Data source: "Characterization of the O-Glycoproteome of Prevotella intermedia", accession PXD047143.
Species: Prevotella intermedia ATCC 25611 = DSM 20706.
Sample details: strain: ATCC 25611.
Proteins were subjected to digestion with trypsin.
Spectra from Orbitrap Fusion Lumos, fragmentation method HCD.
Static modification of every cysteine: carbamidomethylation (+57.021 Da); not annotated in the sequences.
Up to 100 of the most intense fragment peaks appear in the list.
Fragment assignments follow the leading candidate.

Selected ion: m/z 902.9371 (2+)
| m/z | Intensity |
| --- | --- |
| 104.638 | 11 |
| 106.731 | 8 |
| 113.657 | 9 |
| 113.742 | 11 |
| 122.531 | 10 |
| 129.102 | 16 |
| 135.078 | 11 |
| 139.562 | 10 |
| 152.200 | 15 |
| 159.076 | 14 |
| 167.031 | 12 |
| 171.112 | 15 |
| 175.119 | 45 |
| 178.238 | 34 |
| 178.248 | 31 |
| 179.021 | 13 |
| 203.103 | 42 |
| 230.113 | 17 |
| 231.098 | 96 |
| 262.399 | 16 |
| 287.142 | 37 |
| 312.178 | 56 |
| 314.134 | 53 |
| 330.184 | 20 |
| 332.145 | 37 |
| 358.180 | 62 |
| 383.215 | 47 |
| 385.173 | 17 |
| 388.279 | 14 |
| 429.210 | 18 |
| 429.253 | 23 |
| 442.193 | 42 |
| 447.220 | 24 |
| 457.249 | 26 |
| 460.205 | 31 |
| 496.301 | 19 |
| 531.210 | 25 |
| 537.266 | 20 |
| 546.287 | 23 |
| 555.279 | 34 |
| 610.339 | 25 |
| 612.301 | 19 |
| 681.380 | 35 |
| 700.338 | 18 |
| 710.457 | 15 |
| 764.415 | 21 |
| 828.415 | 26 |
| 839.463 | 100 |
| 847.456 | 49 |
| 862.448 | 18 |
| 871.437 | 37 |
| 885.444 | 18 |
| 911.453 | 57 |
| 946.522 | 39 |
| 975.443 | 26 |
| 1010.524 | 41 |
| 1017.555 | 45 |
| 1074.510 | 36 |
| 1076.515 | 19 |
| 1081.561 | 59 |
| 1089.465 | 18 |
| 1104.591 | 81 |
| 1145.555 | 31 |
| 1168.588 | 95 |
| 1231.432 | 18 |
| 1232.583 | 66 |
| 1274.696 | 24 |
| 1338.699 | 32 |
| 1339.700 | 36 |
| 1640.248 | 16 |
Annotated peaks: y1 +R = 175.119, y2 +H = 312.178, y3 +A = 383.215, y4 +L = 496.301, y5 +N = 610.339, y6 +A = 681.380, y7 +M[Oxidation] = 828.415, y8 +M[Oxidation] = 975.443, y9 +V = 1074.510, y10 +A = 1145.555, y11 +S = 1232.583, b2 +TE = 231.098, b3 +T = 332.145, b5 +AG = 460.205, y7-CH4SO = 764.415, y8-CH4SO = 911.453, y9-CH4SO = 1010.524, y10-CH4SO = 1081.561, y11-CH4SO = 1168.588, y13-CH4SO = 1338.699, b3-H2O = 314.134, b4-H2O = 385.173, b5-H2O = 442.193, b6-H2O = 555.279, a2 = 203.103, int(TAG) = 230.113, y13-CH4SO iso1 = 1339.700
Possible sequences: {"TETAGLSAVM[Oxidation]M[Oxidation]ANLAHR": "99%"}
Modifications: oxidation on M10 and oxidation on M11 | Formula: C73H125N23O26S2 | Theoretical neutral mass: 1803.8608 Da | Precursor mass error: -0.6 ppm | Share of listed intensity explained: 51% | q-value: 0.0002 | Neutral mass: 1803.860 Da | Order not shown by the fragments: T1-E2, A4-G5